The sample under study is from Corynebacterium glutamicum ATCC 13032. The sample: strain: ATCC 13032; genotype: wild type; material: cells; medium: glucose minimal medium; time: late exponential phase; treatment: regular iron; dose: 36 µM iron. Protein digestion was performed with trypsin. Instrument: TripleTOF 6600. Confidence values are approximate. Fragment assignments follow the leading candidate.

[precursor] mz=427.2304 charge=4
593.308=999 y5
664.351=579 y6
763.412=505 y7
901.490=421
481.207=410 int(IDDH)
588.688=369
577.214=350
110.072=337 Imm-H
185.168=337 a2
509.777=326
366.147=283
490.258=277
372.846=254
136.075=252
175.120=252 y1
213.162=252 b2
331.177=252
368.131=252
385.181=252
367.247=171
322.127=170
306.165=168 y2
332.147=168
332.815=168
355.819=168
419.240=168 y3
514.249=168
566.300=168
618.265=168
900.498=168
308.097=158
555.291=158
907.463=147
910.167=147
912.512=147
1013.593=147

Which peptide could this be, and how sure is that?
VLIDDHLHVASSLMR 0.99